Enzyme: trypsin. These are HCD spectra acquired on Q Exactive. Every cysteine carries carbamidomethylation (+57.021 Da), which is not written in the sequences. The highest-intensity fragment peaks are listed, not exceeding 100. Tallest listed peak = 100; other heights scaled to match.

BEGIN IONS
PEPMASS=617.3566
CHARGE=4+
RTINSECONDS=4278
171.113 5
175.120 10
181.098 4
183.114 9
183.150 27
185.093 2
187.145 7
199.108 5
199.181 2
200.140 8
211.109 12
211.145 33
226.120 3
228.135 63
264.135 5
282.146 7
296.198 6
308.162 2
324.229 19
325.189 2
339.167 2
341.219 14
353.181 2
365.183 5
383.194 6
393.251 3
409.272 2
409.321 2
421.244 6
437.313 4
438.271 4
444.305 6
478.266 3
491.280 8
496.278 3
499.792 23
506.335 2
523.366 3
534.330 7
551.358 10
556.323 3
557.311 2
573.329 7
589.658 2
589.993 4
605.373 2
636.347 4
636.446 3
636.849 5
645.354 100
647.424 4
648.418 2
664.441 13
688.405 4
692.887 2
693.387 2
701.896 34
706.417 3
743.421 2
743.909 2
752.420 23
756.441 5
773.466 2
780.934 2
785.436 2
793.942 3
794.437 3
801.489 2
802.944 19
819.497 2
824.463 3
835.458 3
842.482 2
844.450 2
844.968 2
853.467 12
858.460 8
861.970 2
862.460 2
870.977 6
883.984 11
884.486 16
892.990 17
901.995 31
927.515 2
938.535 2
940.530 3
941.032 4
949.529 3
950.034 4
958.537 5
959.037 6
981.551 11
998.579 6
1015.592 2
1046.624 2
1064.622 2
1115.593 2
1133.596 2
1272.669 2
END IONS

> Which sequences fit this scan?
LNLPILPTTTIGSFPQTVELRR - 0.99

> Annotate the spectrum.
| m/z | ion |
|---|---|
| 175.120 | y1+ |
| 444.305 | y3+ |
| 773.466 | y6+ |
| 998.579 | y8+ |
| 499.792 | y8++ |
| 573.329 | y9++ |
| 645.354 | y11++ |
| 701.896 | y12++ |
| 752.420 | y13++ |
| 802.944 | y14++ |
| 853.467 | y15++ |
| 901.995 | y16++ |
| 958.537 | y17++ |
| 228.135 | b2+ |
| 341.219 | b3+ |
| 438.271 | b4+ |
| 551.358 | b5+ |
| 664.441 | b6+ |
| 556.323 | y4-NH3+ |
| 756.441 | y6-NH3+ |
| 981.551 | y8-NH3+ |
| 491.280 | y8-NH3++ |
| 1272.669 | y11-NH3+ |
| 636.347 | y11-H2O++ |
| 692.887 | y12-H2O++ |
| 693.387 | y12-NH3++ |
| 743.421 | y13-H2O++ |
| 743.909 | y13-NH3++ |
| 793.942 | y14-H2O++ |
| 794.437 | y14-NH3++ |
| 892.990 | y16-H2O++ |
| 949.529 | y17-H2O++ |
| 211.109 | b2-NH3+ |
| 421.244 | b4-NH3+ |
| 534.330 | b5-NH3+ |
| 1046.624 | b10-H2O+ |
| 200.140 | a2+ |
| 523.366 | a5+ |
| 636.446 | a6+ |
| 171.113 | int(IG) |
| 181.098 | int(PT-H2O) |
| 183.150 | int(LP-CO) |
| 199.108 | int(PT) |
| 211.145 | int(LP) |
| 226.120 | int(PQ) |
| 324.229 | int(LPI) |
| 325.189 | int(NLP) |
| 437.313 | int(LPIL) |
| 636.849 | y11-H2O++ 13C |
| 950.034 | y17-H2O++ 13C |
| 959.037 | y17++ 13C |

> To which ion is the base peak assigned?
The ion y11++ gives the peak at m/z 645.354; it corresponds to the last 11 residues (GSFPQTVELRR), charge 2+.

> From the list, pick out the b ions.
b2, b3, b4, b5 and b6.

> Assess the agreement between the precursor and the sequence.
Against the calculated m/z of 617.3574, the error is -1.3 ppm.